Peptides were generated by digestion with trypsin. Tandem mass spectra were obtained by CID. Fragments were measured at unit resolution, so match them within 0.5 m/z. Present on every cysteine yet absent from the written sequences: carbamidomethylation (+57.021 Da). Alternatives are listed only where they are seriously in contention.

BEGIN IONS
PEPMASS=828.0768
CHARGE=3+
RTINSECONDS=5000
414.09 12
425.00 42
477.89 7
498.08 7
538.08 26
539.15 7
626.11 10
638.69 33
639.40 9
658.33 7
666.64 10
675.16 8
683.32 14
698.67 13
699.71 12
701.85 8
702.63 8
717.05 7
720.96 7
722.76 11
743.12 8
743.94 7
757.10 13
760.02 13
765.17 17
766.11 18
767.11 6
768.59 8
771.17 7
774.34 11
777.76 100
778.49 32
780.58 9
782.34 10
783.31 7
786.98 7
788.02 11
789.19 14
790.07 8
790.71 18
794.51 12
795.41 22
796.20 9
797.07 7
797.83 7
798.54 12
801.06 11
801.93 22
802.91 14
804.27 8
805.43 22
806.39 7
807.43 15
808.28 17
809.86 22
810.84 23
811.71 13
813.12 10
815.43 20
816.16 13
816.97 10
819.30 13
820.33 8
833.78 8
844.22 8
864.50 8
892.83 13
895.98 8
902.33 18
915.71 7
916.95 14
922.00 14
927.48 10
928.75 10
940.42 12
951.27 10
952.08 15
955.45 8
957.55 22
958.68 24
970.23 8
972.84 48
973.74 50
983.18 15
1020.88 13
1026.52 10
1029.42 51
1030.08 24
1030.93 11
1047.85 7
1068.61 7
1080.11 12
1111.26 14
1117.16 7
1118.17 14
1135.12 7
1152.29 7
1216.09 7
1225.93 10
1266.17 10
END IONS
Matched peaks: 425.00: y(3); 538.08: y(4); 765.17: y(6); 951.27: y(7); 683.32: y(11)^2; 928.75: y(15)^2; 498.08: b(5); 626.11: b(6); 789.19: b(7); 701.85: b(13)^2; 972.84: b(17)^2; 1029.42: b(18)^2; 771.17: b(7)-H2O; 539.15: y(4) 13C; 790.07: b(7) 13C
Putative IDs:
* LTDPAQYQSIVDAEWNIIYDK (probable, 90%)
Modified residues: none | Formula: C113H168N26O37 | Explained intensity: 19% | Cleavages seen: 9 of 20 | Precursor neutral mass: 2481.209 Da